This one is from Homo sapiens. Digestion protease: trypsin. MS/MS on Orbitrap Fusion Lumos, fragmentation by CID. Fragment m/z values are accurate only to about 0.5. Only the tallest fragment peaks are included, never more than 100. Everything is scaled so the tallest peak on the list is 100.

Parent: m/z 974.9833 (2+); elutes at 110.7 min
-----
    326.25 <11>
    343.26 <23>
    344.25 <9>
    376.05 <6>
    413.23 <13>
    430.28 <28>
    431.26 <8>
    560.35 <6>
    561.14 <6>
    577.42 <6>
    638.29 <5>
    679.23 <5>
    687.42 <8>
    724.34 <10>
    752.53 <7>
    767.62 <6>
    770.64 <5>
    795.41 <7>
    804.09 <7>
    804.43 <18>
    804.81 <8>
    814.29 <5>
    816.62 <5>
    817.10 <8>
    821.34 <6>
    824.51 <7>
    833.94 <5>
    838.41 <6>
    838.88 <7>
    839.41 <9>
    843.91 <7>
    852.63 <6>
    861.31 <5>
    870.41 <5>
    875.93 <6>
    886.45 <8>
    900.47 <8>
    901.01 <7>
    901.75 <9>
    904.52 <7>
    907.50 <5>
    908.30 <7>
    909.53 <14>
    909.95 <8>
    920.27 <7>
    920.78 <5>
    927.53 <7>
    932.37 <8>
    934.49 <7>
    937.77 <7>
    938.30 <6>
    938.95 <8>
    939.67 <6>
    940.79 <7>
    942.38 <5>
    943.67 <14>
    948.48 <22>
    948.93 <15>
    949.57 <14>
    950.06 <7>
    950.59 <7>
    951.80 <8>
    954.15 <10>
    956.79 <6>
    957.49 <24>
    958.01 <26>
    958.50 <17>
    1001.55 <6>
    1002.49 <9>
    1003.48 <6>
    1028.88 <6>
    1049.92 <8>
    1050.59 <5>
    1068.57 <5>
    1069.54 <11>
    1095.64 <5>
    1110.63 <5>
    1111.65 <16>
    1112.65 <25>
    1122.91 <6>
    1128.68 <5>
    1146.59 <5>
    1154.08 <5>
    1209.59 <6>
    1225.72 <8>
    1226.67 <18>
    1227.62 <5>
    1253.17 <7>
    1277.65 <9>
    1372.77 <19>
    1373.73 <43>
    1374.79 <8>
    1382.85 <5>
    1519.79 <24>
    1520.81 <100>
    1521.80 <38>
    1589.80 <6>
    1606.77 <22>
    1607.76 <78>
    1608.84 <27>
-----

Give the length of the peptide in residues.
Peptide length = 14 residues.

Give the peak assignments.
- 326.25: y3-17
- 343.26: y3
- 413.23: y4-17
- 430.28: y4
- 431.26: y4 iso1
- 560.35: y5-17
- 577.42: y5
- 724.34: y6
- 821.34: y7-17
- 838.41: y7
- 948.48: b6
- 1001.55: y8
- 1111.65: b7
- 1225.72: b8
- 1372.77: b9
- 1519.79: b10
- 1589.80: b11-17
- 1606.77: b11

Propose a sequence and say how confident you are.
(tmtpro)-ATENDIYNFFSPLN (confidence 0.99)

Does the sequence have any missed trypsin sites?
The peptide contains none.

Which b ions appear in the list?
b6, b7, b8, b9, b10 and b11.

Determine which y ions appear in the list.
y3, y4, y5, y6, y7 and y8.